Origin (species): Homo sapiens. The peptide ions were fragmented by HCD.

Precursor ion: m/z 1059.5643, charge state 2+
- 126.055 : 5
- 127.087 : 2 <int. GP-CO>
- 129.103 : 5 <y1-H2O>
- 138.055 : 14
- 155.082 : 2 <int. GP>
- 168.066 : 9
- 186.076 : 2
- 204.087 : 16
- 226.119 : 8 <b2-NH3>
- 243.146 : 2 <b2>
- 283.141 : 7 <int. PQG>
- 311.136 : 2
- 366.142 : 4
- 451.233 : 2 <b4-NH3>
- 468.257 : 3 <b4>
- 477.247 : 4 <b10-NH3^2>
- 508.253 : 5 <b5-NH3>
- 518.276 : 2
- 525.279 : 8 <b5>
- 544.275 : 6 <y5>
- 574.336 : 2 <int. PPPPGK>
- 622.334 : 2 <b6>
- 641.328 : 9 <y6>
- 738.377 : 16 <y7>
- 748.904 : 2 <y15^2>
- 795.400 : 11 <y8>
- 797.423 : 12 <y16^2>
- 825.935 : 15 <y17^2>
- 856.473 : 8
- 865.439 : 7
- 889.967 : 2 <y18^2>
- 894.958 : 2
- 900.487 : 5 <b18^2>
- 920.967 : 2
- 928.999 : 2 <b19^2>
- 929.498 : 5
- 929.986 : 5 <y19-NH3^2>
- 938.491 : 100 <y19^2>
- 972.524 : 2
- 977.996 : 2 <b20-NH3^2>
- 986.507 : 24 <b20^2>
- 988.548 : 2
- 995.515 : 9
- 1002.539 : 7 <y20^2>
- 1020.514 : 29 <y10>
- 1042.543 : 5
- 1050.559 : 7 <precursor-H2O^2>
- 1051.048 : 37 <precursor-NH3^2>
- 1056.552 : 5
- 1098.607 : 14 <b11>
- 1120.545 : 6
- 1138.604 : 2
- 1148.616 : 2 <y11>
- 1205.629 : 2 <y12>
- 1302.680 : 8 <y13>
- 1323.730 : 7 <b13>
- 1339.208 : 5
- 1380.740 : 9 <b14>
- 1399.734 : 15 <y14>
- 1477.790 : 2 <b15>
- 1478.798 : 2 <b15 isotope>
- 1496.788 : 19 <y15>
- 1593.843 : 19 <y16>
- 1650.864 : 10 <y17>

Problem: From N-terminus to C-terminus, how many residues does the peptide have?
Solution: Its length is 21 residues.

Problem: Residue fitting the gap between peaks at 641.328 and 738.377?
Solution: Between the peaks lies a gap of 97.049, matching proline (P), for which the residue mass is 97.053.

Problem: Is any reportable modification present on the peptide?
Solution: Nope.

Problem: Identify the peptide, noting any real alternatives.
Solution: NKPQGPPPPGKPQGPPPQGDK
Confidence: 99%

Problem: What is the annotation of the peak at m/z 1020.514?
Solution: Ion: y10. m/z: 1020.514. Corresponds to the last 10 residues (PQGPPPQGDK), charge 1+.

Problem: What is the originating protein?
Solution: Basic salivary proline-rich protein 2 (PRB2, P02812), residues 87 to 107; the same sequence is also encoded elsewhere (other genes: 1).